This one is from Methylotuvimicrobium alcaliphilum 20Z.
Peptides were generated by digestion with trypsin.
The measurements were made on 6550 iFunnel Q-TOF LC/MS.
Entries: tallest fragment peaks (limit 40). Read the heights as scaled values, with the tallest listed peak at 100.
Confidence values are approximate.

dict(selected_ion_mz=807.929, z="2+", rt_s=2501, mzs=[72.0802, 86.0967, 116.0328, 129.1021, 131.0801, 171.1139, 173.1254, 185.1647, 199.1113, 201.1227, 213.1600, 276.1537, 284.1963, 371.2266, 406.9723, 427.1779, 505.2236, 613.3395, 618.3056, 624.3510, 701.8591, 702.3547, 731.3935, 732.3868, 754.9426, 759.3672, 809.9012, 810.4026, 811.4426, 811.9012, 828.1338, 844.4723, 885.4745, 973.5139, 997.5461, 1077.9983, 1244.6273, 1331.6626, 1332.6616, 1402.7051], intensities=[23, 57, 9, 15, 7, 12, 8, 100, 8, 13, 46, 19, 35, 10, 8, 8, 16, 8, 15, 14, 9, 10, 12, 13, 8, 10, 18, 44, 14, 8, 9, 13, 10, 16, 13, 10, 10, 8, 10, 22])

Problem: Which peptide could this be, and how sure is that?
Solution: LVASGDVEILINDEK, almost certain

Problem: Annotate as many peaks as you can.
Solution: 72.0802 (V immonium), 86.0967 (L/I immonium), 129.1021 (y(1)-H2O), 171.1139 (internal VA), 185.1647 (a(2)), 213.1600 (b(2)), 276.1537 (y(2)), 284.1963 (b(3)), 371.2266 (b(4)), 505.2236 (y(4)), 618.3056 (y(5)), 701.8591 (y(13)++), 702.3547 (y(13)++ isotope), 731.3935 (y(6)), 844.4723 (y(7)), 973.5139 (y(8)), 997.5461 (b(10)), 1244.6273 (y(11)), 1331.6626 (y(12)), 1332.6616 (y(12) isotope), 1402.7051 (y(13))

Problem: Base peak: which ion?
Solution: It is a(2) at m/z 185.1647: the first 2 residues (LV), charge 1+, minus CO.

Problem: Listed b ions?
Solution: b2, b3, b4 and b10.